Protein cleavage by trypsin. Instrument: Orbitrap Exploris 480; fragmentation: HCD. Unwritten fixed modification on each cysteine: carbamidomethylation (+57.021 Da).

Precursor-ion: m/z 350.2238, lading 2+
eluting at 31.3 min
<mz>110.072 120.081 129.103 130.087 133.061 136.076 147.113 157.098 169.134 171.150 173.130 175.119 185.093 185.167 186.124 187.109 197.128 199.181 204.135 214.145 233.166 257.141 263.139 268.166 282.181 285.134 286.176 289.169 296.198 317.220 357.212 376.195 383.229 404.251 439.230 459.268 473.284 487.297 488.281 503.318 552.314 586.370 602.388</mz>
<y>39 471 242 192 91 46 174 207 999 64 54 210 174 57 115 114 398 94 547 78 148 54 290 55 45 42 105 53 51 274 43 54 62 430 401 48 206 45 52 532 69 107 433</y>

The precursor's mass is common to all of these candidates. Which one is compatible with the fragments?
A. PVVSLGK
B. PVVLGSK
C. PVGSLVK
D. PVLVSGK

A fits best. Matching the b and y ions to the spectrum gives 9 for A, 6 for B, 4 for C and 5 for D.

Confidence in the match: 0.99
Annotated peaks:
y(1)-H2O+: 129.103
y(1)-NH3+: 130.087
y(1)+: 147.113
a(2)+: 169.134
y(2)-H2O+: 186.124
y(2)-NH3+: 187.109
b(2)+: 197.128
y(2)+: 204.135
int. VVS-H2O: 268.166
int. VVS: 286.176
b(3)+: 296.198
y(3)+: 317.220
int. VSLG: 357.212
b(4)+: 383.229
y(4)+: 404.251
y(5)+: 503.318
y(6)+: 602.388